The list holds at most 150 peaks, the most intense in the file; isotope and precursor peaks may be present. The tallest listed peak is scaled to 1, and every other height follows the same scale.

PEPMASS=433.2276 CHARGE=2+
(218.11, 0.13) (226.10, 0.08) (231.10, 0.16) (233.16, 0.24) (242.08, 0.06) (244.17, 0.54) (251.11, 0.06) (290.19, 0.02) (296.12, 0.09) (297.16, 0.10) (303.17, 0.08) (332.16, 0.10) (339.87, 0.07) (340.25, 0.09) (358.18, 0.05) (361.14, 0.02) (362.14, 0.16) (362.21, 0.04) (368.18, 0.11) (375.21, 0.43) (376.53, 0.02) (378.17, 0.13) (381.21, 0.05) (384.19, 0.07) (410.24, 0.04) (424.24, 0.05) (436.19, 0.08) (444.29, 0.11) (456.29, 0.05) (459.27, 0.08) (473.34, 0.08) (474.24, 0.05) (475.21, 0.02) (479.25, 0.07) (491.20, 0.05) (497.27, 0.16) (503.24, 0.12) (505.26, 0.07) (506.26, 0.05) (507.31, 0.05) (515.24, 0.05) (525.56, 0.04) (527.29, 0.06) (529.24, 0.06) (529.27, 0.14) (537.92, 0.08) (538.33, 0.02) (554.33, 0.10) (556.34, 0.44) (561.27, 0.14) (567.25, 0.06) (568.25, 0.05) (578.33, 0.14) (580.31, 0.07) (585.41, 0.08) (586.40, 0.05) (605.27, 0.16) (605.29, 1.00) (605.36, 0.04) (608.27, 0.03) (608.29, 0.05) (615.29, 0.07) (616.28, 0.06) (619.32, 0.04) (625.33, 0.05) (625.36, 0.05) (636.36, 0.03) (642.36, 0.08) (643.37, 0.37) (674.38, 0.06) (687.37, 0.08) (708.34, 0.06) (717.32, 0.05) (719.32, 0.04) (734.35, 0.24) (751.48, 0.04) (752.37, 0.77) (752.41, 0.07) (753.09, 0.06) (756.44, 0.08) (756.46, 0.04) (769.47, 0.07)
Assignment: LFTEMPK
Match probability: 0.90
Alternative assignments: none in contention
Mods: none
Elemental formula: C40H64N8O11S
Monoisotopic mass: 864.4415 Da
Matched intensity: 38%
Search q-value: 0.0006
Protein: Aminobenzoyl-glutamate transport protein (CCNA_00782, A0A0H3C6A0)
Species: Caulobacter vibrioides
Annotation: 233.16: a2, 244.17: y2, 358.18: y3-NH3, 362.14: internal-TEM, 362.21: b3, 368.18: y6-NH3 2+, 375.21: y3, 605.29: y5, 734.35: y6-H2O, 752.37: y6

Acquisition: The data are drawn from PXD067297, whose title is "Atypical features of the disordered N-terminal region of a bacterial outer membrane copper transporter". This one is from Caulobacter vibrioides NA1000. The sample: strain: NA1000; medium: PYE. The protein sample was treated with trypsin for digestion. Mass spectrometer used: timsTOF Pro.